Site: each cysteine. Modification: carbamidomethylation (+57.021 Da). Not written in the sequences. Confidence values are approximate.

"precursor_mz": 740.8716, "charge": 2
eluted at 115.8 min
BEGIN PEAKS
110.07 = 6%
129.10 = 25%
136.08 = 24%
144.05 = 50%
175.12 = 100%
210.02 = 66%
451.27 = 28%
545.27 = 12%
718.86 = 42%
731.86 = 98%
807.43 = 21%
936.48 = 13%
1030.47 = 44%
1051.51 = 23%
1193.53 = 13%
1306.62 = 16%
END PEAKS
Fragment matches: 175.12 y_1 +R, 451.27 y_3 +YL, 807.43 y_6 +INE, 936.48 y_7 +E, 1051.51 y_8 +D, 545.27 b_5, 1030.47 b_9, 1193.53 b_10 +Y, 1306.62 b_11 +L, 731.86 parent-H2O++, 136.08 immonium Y
ID: ATTRDEINEYLR - 99%
Calculated mass: 1479.7318 Da; Precursor mass error: -2.1 ppm; Intensity explained: 67%; Cleavages seen: 6 of 11; Precursor neutral mass: 1479.729 Da; Order not fixed by the main ion series: A1-R4, I7-E9

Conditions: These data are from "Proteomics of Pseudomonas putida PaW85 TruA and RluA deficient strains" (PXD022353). This sample is of Pseudomonas putida KT2440 origin. Sample conditions: strain: PaW85 (KT2440 isogenic); material: whole cells; genotype: wild type; medium: M9 glucose + casamino acids; time: mid-log phase. The proteins underwent trypsin digestion. The experiment used LTQ Orbitrap XL as its mass spectrometer.